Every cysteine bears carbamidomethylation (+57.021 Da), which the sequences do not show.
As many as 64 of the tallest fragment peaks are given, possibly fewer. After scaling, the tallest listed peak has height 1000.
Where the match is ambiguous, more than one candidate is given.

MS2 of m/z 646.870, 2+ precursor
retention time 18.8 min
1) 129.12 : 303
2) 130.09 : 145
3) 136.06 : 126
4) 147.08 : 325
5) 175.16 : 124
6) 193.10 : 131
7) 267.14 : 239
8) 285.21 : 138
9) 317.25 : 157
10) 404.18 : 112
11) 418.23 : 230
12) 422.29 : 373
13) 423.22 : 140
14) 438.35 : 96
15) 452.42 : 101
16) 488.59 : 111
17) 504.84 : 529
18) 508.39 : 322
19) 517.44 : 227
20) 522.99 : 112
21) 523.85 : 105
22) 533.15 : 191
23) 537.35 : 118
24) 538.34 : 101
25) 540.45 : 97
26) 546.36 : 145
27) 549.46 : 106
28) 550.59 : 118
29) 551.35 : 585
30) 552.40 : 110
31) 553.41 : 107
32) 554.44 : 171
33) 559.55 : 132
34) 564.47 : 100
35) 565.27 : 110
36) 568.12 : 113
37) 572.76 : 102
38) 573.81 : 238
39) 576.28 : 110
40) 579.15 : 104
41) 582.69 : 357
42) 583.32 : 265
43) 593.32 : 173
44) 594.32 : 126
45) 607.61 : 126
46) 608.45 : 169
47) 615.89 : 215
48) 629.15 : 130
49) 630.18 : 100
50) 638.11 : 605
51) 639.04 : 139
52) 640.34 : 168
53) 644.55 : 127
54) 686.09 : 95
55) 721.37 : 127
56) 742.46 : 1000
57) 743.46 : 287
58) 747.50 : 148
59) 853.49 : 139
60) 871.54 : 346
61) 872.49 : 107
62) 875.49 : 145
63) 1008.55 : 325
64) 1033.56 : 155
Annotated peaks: y1 (147.08), y3 (317.25), y4 (418.23), y5 (546.36), y7 (742.46), y8 (871.54), y9 (1008.55), y9(2+) (504.84), y10(2+) (554.44), y11(2+) (582.69), b3 (285.21), b4 (422.29), b5 (551.35), b7 (747.50), b8 (875.49), b10 (1033.56), y1-H2O (129.12), y8-H2O (853.49), b3-H2O (267.14), b4-H2O (404.18), parent-H2O(2+) (638.11), b4 iso1 (423.22), b5 iso1 (552.40), y7 iso1 (743.46), y8 iso1 (872.49)
ID: KGVHEPVQTGLK - 99%
Chemical formula: C57H97N17O17; Monoisotopic mass: 1291.7248 Da; Cleavages seen: 10 of 11; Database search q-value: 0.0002; Protein match: ATP synthase subunit alpha (atpA, A0A147HS48); Measured neutral mass: 1291.725 Da; Residues whose order the peaks leave open: P6-V7

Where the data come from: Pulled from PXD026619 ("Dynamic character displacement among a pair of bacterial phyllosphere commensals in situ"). Organisms in this study: Rhizobium sp. Leaf68 and Sphingomonas sp. Leaf257. Digestion protease: trypsin. The spectra come from Orbitrap Fusion, and fragmentation was by HCD. Low-resolution MS/MS; allow 0.5 m/z on fragment masses.